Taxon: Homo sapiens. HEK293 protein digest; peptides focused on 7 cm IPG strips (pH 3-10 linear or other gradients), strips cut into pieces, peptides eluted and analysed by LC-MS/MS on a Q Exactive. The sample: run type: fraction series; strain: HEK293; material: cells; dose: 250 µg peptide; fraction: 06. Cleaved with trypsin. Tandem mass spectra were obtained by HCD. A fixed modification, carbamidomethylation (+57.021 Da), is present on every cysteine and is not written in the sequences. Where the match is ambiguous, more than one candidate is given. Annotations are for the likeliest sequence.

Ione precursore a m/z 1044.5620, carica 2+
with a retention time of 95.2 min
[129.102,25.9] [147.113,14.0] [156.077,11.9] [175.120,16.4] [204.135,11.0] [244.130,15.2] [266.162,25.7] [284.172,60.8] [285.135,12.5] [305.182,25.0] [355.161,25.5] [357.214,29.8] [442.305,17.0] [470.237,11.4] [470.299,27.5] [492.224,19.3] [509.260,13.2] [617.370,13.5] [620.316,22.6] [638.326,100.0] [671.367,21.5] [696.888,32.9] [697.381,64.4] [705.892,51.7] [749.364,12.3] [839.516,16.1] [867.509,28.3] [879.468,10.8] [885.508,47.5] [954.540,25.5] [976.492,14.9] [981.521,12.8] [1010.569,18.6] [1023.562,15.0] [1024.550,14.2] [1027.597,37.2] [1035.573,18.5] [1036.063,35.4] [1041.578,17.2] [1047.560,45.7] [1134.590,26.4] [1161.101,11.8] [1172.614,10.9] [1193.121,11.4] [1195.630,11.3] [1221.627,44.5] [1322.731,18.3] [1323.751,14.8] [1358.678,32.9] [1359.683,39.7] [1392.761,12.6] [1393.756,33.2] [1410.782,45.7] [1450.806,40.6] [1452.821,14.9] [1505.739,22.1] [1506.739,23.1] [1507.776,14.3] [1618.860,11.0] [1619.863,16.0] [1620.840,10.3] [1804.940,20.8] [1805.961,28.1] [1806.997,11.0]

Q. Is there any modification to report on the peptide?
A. No modification to report.

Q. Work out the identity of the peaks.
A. 147.113 (y1 +K) | 284.172 (y2 +H) | 470.237 (y4 +AD) | 638.326 (y6 +PA) | 879.468 (y8 +LQ) | 1047.560 (y10 +PA) | 1134.590 (y11 +S) | 1221.627 (y12 +S) | 1358.678 (y13 +H) | 1505.739 (y14 +F) | 1618.860 (y15 +L) | 470.299 (b5) | 867.509 (b8 +LFH) | 954.540 (b9 +S) | 1041.578 (b10 +S) | 1322.731 (b13 +PAL) | 1450.806 (b14 +Q) | 1804.940 (b18) | 129.102 (y1-H2O) | 266.162 (y2-H2O) | 620.316 (y6-H2O) | 749.364 (y7-NH3) | 1023.562 (b10-H2O) | 442.305 (a5) | 839.516 (a8) | 1035.573 (precursor-H2O^2) | 1036.063 (precursor-NH3^2) | 244.130 (internal SGV) | 285.135 (internal FH) | 355.161 (internal PAAD) | 357.214 (internal LSGV) | 492.224 (internal PAADH) | 1359.683 (y13 M+1) | 1506.739 (y14 M+1) | 1619.863 (y15 M+1)

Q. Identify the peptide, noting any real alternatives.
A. {"LLSGVLFHSSPALQPAADHK": "99%"}

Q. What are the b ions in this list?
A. b5, b8, b9, b10, b13, b14 and b18.

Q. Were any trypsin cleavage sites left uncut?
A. Count: 0.

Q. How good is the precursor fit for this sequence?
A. A theoretical m/z of 1044.5655 puts the error at -3.3 ppm.